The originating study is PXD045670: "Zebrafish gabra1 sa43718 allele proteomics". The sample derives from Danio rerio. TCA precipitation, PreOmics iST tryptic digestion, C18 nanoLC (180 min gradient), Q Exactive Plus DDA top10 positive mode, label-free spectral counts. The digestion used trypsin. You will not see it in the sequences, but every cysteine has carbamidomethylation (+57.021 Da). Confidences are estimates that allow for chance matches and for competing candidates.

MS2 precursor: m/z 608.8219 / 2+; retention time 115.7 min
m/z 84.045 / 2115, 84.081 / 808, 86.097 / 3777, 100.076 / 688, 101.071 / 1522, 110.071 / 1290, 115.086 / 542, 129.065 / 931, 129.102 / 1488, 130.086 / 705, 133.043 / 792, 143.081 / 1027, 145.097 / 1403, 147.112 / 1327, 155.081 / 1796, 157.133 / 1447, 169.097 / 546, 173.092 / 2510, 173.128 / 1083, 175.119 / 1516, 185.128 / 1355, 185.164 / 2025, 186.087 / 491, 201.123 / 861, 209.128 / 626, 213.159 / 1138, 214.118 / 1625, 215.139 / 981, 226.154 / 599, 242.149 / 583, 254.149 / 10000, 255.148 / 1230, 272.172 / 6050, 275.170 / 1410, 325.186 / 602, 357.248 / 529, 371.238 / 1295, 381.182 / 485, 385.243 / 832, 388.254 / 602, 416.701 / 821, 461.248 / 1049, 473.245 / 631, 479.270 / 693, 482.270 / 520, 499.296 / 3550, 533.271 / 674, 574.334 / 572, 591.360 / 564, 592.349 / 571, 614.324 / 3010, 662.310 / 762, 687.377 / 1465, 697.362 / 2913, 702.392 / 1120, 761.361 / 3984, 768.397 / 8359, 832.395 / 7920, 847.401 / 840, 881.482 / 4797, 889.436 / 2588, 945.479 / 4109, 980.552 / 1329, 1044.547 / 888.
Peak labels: 175.119 -> y1 +R, 272.172 -> y2 +P, 371.238 -> y3 +V, 499.296 -> y4 +Q, 614.324 -> y5 +D, 761.361 -> y6 +M(+15.99), 381.182 -> y6++, 832.395 -> y7 +A, 416.701 -> y7++, 473.245 -> y8++ +L, 1044.547 -> y9 +V, 173.092 -> b2 +AT, 385.243 -> b4 +VL, 945.479 -> b9, 255.148 -> y2-NH3, 482.270 -> y4-NH3, 697.362 -> y6-CH4SO, 768.397 -> y7-CH4SO, 881.482 -> y8-CH4SO, 980.552 -> y9-CH4SO, 155.081 -> b2-H2O, 254.149 -> b3-H2O, 145.097 -> a2, 357.248 -> a4, 157.133 -> int. LA-CO, 173.128 -> int. TV-CO, 185.128 -> int. LA, 185.164 -> int. VL-CO, 201.123 -> int. TV, 213.159 -> int. VL, 325.186 -> int. QVP, 84.045 -> imm(Q-NH3), 86.097 -> imm(L/I), 101.071 -> imm(Q)
Top candidate: ATVLAM(+15.99)DQVPR
Match confidence: near certain
Modified residues: oxidation on M6 | Share of listed intensity explained: 76% | Backbone bonds with an ion: 9 of 10 | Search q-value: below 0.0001 | From protein: NAD(P) transhydrogenase, mitochondrial isoform X1 (nnt, A0AC58I8H8) | Species: Danio rerio | Measured neutral mass: 1215.629 Da | Residues the ladder does not order: A1-T2